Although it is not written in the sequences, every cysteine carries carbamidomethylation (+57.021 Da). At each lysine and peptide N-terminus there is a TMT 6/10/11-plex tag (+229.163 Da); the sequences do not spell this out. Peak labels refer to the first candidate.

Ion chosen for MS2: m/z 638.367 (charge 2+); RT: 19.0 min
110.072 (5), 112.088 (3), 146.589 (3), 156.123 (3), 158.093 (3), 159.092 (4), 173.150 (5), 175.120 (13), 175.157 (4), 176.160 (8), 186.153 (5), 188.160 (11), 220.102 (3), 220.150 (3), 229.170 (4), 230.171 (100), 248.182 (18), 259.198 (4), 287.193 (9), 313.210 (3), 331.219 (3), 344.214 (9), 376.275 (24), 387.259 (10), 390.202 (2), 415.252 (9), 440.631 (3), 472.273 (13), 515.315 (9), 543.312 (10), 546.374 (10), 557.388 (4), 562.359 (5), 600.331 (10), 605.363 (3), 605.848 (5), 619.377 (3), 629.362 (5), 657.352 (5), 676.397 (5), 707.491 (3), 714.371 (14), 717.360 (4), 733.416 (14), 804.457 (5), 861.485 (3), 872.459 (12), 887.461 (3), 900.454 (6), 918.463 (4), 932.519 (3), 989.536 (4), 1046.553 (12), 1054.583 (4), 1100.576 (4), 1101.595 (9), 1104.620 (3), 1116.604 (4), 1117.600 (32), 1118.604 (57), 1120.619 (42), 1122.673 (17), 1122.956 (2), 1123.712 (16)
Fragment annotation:
ion	m/z
y1 +K	376.275
y2 +W	562.359
y3 +G	619.377
y4 +G	676.397
y5 +G	733.416
y6 +A	804.457
y7 +G	861.485
y8 +A	932.519
y9 +G	989.536
b1 +G	287.193
b2 +G	344.214
b3 +A	415.252
b4 +G	472.273
b5 +A	543.312
b6 +G	600.331
b7 +G	657.352
b8 +G	714.371
b9 +W	900.454
a1	259.198
a3	387.259
a5	515.315
a9	872.459
prec-H2O++	629.362
immonium W	159.092
whole tag	230.171
Ranking:
  GGAGAGGGWK	near certain
Chemical formula: C51[13C]8H92N14[15N]2O15; Explained intensity: 47%; Cleavages seen: 9 of 9; Protein: Golgi apparatus protein 1 (GLG1, Q92896); Position in protein: 102-111

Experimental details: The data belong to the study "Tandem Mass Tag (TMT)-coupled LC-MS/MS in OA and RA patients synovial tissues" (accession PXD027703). The sample was taken from Homo sapiens. The enzyme used for digestion was trypsin. Instrument used: Q Exactive. Fragmentation used: HCD.